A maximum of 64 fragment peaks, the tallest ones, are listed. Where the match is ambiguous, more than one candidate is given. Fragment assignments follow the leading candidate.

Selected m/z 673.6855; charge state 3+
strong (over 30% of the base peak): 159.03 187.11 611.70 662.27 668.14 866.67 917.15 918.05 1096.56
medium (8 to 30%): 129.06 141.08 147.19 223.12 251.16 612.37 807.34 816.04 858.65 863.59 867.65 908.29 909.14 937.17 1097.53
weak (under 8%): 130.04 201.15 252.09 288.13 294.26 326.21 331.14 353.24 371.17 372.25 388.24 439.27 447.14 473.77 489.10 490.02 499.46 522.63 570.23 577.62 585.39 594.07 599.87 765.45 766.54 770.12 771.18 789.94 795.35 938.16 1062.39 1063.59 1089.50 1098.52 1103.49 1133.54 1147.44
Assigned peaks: [(147.19, "y1 +K"), (917.15, "y18++"), (187.11, "b2 +SV"), (585.39, "b6"), (570.23, "b12++"), (937.17, "b19++"), (129.06, "y1-H2O"), (159.03, "a2")]
Proposed peptides:
- SVLTSPVANGVNLDYDGLGK: 70%
- other: 30%

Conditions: The specimen is from Mus musculus. Experimental condition: strain: Swiss; material: brain synaptic membrane fraction; time: postnatal day 15. Cleavage enzyme: trypsin. Peptides were fragmented with HCD and the spectra were recorded on Orbitrap Fusion. Fragment masses are of low resolution, good to about 0.5 m/z.